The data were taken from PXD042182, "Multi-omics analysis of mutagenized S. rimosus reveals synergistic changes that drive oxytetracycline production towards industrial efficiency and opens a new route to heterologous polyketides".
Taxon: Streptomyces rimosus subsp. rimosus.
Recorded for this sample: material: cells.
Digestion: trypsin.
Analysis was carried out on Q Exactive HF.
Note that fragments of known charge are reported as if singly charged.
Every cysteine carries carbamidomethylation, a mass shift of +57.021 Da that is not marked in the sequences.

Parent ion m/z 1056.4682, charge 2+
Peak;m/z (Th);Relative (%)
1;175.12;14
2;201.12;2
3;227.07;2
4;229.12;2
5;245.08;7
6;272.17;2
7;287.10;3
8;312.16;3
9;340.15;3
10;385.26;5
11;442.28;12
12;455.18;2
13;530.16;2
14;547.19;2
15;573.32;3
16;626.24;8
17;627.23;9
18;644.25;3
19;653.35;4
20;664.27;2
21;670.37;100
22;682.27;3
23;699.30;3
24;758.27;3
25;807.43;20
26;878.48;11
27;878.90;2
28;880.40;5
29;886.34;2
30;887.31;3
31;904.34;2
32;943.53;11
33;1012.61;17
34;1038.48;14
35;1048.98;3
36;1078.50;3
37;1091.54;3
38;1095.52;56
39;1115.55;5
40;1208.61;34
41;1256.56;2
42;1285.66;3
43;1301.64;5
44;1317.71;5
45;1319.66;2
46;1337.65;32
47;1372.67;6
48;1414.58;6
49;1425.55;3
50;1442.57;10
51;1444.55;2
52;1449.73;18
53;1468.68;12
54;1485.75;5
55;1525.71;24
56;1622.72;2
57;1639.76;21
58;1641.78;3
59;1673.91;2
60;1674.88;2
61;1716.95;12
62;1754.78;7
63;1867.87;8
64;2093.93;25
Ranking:
#1 EDIDNGMELGCAHPMGPLR (prob. 99%)
Chemical formula: C86H138N26O30S3
Calculated monoisotopic mass: 2110.9234 Da
Explained intensity: 71%
Bonds covered: 15 of 18
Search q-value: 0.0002
Taxon: Streptomyces rimosus
Residues the ladder does not order: E1-D2, G10-C11, P17-L18
Annotation: [(175.12, "y1"), (201.12, "int(DI-CO)"), (227.07, "b2-H2O"), (229.12, "int(DI)"), (245.08, "b2"), (287.10, "int(DNG)"), (340.15, "b3-H2O"), (385.26, "y3"), (442.28, "y4"), (455.18, "b4-H2O"), (573.32, "y5"), (626.24, "b6-H2O"), (627.23, "b6-NH3"), (644.25, "b6"), (653.35, "y6-NH3"), (670.37, "y6"), (758.27, "b7-NH3"), (807.43, "y7"), (878.48, "y8"), (887.31, "b8-NH3"), (904.34, "b8"), (1078.50, "y10-NH3"), (1095.52, "y10"), (1208.61, "y11"), (1337.65, "y12"), (1414.58, "a13"), (1425.55, "b13-NH3"), (1442.57, "b13"), (1468.68, "y13"), (1525.71, "y14"), (1622.72, "y15-NH3"), (1639.76, "y15"), (1754.78, "y16"), (1867.87, "y17")]